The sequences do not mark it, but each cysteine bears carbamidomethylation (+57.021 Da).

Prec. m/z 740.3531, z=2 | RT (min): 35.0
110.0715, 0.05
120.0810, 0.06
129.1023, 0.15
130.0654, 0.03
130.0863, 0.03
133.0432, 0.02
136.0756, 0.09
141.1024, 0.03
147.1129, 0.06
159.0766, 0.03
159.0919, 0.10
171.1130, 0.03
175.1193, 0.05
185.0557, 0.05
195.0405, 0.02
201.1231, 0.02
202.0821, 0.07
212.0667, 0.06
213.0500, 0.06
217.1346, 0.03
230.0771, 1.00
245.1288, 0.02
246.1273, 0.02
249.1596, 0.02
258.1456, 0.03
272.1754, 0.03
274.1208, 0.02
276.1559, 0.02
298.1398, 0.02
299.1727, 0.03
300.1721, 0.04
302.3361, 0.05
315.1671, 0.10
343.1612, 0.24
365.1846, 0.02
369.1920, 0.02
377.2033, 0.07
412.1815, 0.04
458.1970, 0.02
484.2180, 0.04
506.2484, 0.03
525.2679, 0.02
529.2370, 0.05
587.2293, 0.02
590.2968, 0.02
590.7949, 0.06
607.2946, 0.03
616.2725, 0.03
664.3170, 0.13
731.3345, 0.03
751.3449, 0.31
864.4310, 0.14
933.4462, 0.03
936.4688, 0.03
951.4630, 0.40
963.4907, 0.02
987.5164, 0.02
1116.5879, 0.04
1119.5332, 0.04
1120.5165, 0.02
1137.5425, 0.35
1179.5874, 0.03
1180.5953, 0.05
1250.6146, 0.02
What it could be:
  DNIWSISGTETEK - firm
Molecular formula: C63H98N16O25 | Calculated mass: 1478.6889 Da | Precursor error: +1.9 ppm | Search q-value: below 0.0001
Peak assignments:
y1-H2O	129.10
y1-NH3	130.09
y1	147.11
internal-GT	159.08
imm. W	159.09
internal-SI	201.12
a2	202.08
b2-H2O	212.07
b2-NH3	213.05
b2	230.08
y2-H2O	258.15
internal-IW-CO	272.18
internal-WS	274.12
y2	276.16
internal-IW	300.17
a3	315.17
b3	343.16
y3	377.20
y4	506.25
b4	529.24
y5	607.29
b5	616.27
y6	664.32
y7	751.34
y8	864.43
y9-H2O	933.45
y9	951.46
y10-H2O	1119.53
y10-NH3	1120.52
y10	1137.54

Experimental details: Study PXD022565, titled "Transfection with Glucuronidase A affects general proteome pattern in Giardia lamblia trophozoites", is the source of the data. This sample is of Giardia duodenalis assemblage B origin. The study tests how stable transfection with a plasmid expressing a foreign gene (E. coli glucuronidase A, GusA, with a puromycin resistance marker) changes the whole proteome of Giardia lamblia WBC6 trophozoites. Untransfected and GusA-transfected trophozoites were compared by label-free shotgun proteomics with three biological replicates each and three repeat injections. Enzymatic digestion was performed using trypsin. Fragmentation: HCD; instrument: Q Exactive HF.